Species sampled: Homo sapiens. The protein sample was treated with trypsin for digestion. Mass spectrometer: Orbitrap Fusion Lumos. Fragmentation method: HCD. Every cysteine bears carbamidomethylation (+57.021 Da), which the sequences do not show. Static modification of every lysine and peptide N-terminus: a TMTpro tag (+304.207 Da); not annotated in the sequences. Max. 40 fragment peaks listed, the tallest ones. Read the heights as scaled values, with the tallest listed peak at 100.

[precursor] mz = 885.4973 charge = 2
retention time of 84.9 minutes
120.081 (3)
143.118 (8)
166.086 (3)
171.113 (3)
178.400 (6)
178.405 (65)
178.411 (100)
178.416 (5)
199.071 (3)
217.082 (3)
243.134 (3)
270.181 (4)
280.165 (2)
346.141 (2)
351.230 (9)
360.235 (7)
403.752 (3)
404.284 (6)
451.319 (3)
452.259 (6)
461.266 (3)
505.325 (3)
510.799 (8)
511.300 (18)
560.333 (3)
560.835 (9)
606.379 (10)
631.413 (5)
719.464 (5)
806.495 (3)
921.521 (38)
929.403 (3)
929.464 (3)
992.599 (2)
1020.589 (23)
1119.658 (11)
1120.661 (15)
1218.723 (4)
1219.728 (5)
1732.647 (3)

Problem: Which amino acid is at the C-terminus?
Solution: F (phenylalanine).

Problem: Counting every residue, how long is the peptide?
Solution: Residue count: 14.

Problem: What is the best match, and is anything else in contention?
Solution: VTTLSDVVVGLESF - very high, 99%

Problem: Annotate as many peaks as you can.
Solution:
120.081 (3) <F immonium>
143.118 (8) <unknown>
166.086 (3) <y1>
171.113 (3) <unknown>
178.400 (6) <unknown>
178.405 (65) <unknown>
178.411 (100) <unknown>
178.416 (5) <unknown>
199.071 (3) <unknown>
217.082 (3) <unknown>
243.134 (3) <unknown>
270.181 (4) <internal-VGL>
280.165 (2) <unknown>
346.141 (2) <unknown>
351.230 (9) <unknown>
360.235 (7) <unknown>
403.752 (3) <unknown>
404.284 (6) <b1>
451.319 (3) <unknown>
452.259 (6) <unknown>
461.266 (3) <unknown>
505.325 (3) <unknown>
510.799 (8) <unknown>
511.300 (18) <unknown>
560.333 (3) <unknown>
560.835 (9) <unknown>
606.379 (10) <b3>
631.413 (5) <unknown>
719.464 (5) <b4>
806.495 (3) <b5>
921.521 (38) <b6>
929.403 (3) <unknown>
929.464 (3) <unknown>
992.599 (2) <a7>
1020.589 (23) <b7>
1119.658 (11) <b8>
1120.661 (15) <b8 M+1>
1218.723 (4) <b9>
1219.728 (5) <b9 M+1>
1732.647 (3) <unknown>

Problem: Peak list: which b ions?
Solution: b1, b3, b4, b5, b6, b7, b8 and b9.